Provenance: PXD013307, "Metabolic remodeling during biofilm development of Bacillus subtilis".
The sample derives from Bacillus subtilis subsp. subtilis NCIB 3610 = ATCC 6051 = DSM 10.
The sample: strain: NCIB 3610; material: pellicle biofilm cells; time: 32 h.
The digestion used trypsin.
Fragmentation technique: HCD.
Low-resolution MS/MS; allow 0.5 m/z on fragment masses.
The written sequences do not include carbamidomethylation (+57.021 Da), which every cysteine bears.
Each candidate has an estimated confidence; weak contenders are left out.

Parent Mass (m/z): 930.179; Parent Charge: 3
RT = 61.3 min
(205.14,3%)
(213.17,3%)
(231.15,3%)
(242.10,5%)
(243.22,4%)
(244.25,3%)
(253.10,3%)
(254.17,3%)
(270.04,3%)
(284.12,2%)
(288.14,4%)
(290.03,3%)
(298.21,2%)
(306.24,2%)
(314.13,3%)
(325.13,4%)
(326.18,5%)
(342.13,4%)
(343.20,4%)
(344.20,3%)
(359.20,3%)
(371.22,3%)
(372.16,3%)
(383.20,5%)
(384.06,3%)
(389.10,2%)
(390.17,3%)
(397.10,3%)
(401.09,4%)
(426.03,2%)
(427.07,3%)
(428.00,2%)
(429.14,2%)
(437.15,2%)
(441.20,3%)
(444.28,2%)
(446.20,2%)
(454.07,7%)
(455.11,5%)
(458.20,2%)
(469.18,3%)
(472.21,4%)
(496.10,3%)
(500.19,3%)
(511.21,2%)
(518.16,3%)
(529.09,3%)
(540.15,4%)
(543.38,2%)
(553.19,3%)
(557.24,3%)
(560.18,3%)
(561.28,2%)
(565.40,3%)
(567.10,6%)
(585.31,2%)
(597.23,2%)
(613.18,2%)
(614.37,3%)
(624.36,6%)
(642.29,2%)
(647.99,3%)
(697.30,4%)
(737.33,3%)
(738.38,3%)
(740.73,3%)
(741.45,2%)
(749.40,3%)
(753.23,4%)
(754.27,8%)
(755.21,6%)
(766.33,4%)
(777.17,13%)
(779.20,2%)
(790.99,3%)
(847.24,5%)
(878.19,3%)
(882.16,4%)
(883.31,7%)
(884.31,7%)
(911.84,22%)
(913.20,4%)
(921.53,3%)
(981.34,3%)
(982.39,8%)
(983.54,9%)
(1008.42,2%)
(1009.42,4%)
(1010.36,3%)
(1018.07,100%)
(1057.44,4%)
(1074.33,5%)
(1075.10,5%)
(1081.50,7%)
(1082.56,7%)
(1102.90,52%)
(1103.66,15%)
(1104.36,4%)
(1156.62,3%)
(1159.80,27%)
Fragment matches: y_2+ at 288.14, y_16++ at 911.84, y_20++ at 1102.90, b_3+ at 242.10, b_5+ at 472.21, b_6+ at 585.31, b_7+ at 642.29
First choice: ALGTELGIPDEIVWRQPFPGPGLGIR
ID confidence: 0.99
Runners-up: -
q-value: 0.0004
Species: Bacillus subtilis
Precursor neutral mass: 2787.515 Da
Order not shown by the fragments: A1-G3, T4-E5, I8-D10, E11-G24, I25-R26